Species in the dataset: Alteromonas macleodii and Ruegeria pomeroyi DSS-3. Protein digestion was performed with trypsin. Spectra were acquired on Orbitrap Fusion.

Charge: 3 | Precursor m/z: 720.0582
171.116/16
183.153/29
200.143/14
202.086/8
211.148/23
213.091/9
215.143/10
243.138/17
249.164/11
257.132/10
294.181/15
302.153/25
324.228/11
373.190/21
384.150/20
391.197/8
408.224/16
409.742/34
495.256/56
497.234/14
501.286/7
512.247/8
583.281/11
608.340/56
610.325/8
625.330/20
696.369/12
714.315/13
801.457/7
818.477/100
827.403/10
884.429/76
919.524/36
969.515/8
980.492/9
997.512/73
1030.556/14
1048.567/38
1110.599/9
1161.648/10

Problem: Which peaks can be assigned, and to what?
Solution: 294.181: y2 +FK, 408.224: y3 +N, 495.256: y4 +S, 608.340: y5 +I, 818.477: y7 +PI, 409.742: y7++, 919.524: y8 +T, 1048.567: y9 +E, 1161.648: y10 +I, 302.153: b3 +GLM, 373.190: b4 +A, 501.286: b5 +K, 884.429: b9, 997.512: b10 +I, 1110.599: b11 +I, 391.197: y3-NH3, 801.457: y7-NH3, 1030.556: y9-H2O, 980.492: b10-NH3, 969.515: a10, 324.228: int(PII), 384.150: int(PNGD), 497.234: int(PNGDI)

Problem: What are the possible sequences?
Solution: GLMAKPNGDIIETPIISNFK, probability 0.99

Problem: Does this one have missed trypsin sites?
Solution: Zero missed sites.

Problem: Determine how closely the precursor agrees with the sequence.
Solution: The calculated value is m/z 720.0574, and the resulting error is +1.1 ppm.

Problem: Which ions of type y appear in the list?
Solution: y2, y3, y4, y5, y7, y8, y9 and y10.

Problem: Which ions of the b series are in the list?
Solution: b3, b4, b5, b9, b10 and b11.